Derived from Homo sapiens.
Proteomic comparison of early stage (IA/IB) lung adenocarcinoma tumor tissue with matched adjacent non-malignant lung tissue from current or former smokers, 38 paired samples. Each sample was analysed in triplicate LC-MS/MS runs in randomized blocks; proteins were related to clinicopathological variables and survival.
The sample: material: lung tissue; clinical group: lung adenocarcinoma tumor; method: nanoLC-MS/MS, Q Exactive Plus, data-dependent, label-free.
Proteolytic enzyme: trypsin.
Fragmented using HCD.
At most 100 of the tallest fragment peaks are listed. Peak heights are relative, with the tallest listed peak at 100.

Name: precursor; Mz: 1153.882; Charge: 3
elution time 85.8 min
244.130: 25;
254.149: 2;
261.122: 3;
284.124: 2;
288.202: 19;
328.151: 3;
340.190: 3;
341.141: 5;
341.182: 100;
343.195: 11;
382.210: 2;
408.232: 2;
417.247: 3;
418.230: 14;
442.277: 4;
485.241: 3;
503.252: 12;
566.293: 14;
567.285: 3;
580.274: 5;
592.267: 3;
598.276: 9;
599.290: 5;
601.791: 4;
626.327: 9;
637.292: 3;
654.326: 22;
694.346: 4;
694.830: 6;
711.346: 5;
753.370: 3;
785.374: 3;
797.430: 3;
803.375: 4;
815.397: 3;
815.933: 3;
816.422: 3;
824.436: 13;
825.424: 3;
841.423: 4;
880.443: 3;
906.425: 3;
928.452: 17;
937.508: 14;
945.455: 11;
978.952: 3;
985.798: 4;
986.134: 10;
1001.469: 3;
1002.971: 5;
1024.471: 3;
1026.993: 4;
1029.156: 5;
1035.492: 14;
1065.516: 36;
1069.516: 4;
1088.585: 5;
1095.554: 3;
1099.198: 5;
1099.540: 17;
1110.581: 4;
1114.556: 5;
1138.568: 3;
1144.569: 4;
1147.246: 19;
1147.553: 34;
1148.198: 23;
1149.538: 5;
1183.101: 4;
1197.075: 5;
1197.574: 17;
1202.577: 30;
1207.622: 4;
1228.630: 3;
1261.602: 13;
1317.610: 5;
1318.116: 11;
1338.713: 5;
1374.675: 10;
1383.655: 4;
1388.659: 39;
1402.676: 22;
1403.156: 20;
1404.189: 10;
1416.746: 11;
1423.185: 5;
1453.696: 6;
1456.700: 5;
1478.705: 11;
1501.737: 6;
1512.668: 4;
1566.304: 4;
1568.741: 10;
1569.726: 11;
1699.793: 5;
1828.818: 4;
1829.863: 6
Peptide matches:
#1 YPIEH(+15.99)GIITNWDDMEKIWHHSFYNELR: 0.85
#2 YPIEHGIITNWDDM(+15.99)EKIWHHSFYNELR: 0.15
The site of the modification is ambiguous.
Elemental formula: C159H223N41O45S; Backbone bonds with an ion: 15 of 26; Measured neutral mass: 3458.624 Da
Ion assignments (first sequence):
y2	288.202
y3	417.247
y5	694.346
y6	841.423
y7	928.452
y8	1065.516
y9	1202.577
y9^2	601.791
y10	1388.659
y10^2	694.830
y11	1501.737
y14^2	945.455
y15^2	1002.971
y20^2	1317.610
y22^2	1402.676
b2	261.122
b4	503.252
b22^2	1383.655
b4-H2O	485.241
parent-NH3^3	1148.198
int(PIE)	340.190
y20^2 iso1	1318.116